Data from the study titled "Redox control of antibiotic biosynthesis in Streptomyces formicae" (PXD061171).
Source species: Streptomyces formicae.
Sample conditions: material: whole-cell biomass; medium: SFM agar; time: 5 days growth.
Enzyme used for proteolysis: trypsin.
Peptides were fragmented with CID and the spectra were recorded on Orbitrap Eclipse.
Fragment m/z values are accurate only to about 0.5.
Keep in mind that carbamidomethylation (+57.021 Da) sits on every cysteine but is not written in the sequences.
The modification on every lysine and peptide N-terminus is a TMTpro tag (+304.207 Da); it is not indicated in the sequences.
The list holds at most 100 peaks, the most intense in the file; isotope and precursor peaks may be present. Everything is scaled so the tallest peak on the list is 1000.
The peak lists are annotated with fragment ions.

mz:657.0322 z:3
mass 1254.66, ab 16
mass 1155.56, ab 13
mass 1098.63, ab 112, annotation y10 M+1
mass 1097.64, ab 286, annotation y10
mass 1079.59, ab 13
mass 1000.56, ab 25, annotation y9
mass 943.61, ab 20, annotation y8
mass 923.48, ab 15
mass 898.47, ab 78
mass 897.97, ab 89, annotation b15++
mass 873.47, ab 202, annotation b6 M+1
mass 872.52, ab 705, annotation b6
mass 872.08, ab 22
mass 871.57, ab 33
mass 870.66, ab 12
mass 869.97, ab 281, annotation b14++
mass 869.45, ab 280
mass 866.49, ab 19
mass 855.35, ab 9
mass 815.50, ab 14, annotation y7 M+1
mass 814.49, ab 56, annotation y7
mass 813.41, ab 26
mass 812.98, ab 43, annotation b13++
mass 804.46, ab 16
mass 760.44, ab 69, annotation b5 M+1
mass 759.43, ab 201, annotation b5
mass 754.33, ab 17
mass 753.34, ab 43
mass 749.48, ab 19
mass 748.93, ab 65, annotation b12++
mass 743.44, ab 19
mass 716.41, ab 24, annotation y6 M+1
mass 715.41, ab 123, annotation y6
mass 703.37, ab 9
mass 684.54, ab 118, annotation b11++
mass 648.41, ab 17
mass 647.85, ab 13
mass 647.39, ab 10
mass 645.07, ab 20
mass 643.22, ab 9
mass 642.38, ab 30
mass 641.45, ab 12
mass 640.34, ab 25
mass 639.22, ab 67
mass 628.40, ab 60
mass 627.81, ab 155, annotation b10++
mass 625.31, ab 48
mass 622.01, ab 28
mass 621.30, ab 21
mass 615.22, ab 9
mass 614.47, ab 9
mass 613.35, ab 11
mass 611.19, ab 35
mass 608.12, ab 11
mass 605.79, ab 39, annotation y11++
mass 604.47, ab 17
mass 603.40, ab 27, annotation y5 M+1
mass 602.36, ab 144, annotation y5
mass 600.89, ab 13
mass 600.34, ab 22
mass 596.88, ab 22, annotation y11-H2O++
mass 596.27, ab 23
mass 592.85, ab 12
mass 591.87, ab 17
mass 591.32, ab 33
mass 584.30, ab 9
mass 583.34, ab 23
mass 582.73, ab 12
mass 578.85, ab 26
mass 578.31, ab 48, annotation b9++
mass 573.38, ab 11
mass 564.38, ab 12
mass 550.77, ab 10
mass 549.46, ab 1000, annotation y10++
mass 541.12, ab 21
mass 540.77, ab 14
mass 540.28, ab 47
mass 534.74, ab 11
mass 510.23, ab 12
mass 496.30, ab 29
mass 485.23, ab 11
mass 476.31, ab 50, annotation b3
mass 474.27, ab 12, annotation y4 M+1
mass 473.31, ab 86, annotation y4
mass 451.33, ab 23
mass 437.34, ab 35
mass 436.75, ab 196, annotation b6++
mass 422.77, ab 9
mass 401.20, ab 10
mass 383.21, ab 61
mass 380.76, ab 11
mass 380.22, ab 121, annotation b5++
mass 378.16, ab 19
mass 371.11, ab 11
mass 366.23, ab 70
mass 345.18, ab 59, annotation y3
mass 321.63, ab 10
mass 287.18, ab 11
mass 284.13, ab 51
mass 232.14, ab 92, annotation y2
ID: GGGPWLPGEVLEQLGR (near certain)
Modifications: only the fixed ones
Monoisotopic mass: 1968.0754 Da
Error: -0.3 ppm
Share of listed intensity explained: 71%
Bond coverage: 12 of 15
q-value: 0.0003
Protein match: Putative serine/threonine protein kinase (KY5_3665, A0A291QB31)
Measured neutral mass: 1968.075 Da
Residues the ladder does not order: G1-G3, P4-W5